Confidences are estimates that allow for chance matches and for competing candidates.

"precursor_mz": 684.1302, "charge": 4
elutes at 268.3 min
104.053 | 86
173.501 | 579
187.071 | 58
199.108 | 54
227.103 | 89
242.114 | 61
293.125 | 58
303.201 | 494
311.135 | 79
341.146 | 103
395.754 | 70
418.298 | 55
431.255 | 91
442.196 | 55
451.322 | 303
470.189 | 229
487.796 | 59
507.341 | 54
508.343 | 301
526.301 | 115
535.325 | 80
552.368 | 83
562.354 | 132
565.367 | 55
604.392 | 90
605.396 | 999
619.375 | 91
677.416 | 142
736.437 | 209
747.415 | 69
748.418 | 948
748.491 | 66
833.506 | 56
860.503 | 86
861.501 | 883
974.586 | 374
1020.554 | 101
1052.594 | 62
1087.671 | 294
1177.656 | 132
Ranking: {"(+304.21)-SGLGELILPENEPGSSIMPGK(+304.21)": "secure"}
Theoretical neutral mass: 2732.4916 Da; Explained intensity: 75%; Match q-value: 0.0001; Source protein: Fumarate hydratase, mitochondrial (Fh, P97807); Protein positions: 348-368; Measured neutral mass: 2732.492 Da
Peak assignments:
y3: 605.396
b5: 748.418
b6: 861.501
y3(2+): 303.201
b7: 974.586
y1: 451.322
y2: 508.343
b8: 1087.671
internal PENE: 470.189
y4: 736.437
y9: 1177.656
b3: 562.354
internal PEN: 341.146
b2-H2O: 431.255
b4: 619.375
internal PE: 227.103
immonium M: 104.053
internal PGS: 242.114
internal GE: 187.071
a6: 833.506
internal PE-CO: 199.108

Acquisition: Source species: Mus musculus. Protease for the digest: trypsin. Spectra were recorded on Orbitrap Fusion using HCD fragmentation.